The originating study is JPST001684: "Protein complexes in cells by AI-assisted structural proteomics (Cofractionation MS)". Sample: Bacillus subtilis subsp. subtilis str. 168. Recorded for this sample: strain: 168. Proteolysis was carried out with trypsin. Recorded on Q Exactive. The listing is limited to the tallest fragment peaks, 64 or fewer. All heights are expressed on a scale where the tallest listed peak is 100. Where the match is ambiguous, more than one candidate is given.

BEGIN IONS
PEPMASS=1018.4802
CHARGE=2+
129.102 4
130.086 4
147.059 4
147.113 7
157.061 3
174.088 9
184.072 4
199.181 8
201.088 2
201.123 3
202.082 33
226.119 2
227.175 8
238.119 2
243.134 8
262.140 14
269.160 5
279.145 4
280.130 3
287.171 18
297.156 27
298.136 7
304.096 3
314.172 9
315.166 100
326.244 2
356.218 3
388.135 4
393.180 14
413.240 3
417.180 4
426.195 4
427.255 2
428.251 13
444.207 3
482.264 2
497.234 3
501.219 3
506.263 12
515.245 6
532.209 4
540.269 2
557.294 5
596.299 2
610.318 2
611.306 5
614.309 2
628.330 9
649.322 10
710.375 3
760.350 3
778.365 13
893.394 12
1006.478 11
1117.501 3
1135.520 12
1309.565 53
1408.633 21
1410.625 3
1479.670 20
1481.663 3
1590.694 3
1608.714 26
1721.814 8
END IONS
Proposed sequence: NSLIEAVC[+71.0371]ELDEE[+14.0157]LMDK
Chance of being right: 40%
Neutral mass: 2034.946 Da
Peak identities:
147.113	y1
262.140	y2
393.180	y3
506.263	y4
649.322	y5
778.365	y6
893.394	y7
1006.478	y8
1135.520	y9
1309.565	y10
1408.633	y11
1479.670	y12
1608.714	y13
202.082	b2
315.166	b3
428.251	b4
557.294	b5
628.330	b6
129.102	y1-H2O
130.086	y1-NH3
760.350	y6-H2O
1117.501	y9-H2O
1590.694	y13-H2O
184.072	b2-H2O
297.156	b3-H2O
540.269	b5-NH3
610.318	b6-H2O
611.306	b6-NH3
710.375	b7-NH3
174.088	a2
287.171	a3
199.181	internal LI-CO
201.088	internal EA
201.123	internal SL
227.175	internal LI
243.134	internal IE
304.096	internal C[+71.0371]E
314.172	internal IEA
356.218	internal LIE
388.135	internal DEE[+14.0157]
413.240	internal IEAV
417.180	internal C[+71.0371]EL
427.255	internal LIEA
501.219	internal LDEE[+14.0157]
532.209	internal C[+71.0371]ELD